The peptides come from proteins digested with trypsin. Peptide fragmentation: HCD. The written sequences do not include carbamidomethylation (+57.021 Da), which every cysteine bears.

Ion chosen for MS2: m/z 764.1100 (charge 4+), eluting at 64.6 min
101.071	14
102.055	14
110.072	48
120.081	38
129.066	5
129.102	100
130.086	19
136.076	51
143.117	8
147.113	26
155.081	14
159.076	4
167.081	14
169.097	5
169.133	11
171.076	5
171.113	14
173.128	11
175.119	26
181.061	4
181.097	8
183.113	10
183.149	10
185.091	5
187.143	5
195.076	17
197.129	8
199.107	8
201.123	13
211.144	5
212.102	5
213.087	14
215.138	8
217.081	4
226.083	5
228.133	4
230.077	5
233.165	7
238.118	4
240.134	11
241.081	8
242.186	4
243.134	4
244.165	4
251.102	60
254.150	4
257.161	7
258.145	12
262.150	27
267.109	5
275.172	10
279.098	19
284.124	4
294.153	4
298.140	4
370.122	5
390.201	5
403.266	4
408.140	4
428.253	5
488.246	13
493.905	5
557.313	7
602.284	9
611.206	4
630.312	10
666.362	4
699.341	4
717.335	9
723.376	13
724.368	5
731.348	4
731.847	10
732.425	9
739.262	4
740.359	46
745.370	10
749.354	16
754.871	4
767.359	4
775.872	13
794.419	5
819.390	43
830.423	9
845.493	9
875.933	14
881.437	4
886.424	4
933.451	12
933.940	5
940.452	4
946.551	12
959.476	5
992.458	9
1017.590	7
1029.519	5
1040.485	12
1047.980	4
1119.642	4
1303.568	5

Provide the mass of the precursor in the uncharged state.
(m/z − 1.00728) × 4 = 3052.411 Da.

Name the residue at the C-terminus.
R, arginine.

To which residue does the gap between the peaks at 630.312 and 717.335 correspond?
A gap of 87.023 fits serine (S), residue mass 87.032.

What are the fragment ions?
y(1) +R = 175.12, y(2) +S = 262.15, y(4) +PE = 488.25, y(5) +N = 602.28, y(6) +F = 749.35, y(7) +H = 886.42, y(9) +PG = 1040.49, y(13)^2 = 740.36, y(13)^3 = 493.91, y(14)^2 +A = 775.87, y(15)^2 +S = 819.39, y(16)^2 +L = 875.93, y(17)^2 +D = 933.45, y(19)^2 +ND = 1047.98, b(4) = 428.25, b(5)^2 +S = 258.15, b(6) +N[Deamidated] = 630.31, b(7) +S = 717.34, b(8) +L = 830.42, b(9) +E = 959.48, b(12) +NDD = 1303.57, y(6)-H2O = 731.35, y(13)-NH3^2 = 731.85, y(14)-NH3^2 = 767.36, b(2)-NH3 = 183.11, b(7)-H2O = 699.34, b(18)-H2O^2 = 933.94, int(EPG) = 284.12, immonium E = 102.06, immonium H = 110.07, immonium F = 120.08

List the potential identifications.
#1 KALDSN[Deamidated]SLENDDLSAPGREPGHFNPESR, near certain, 99%

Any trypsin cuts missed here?
2 missed: after K1 and R18.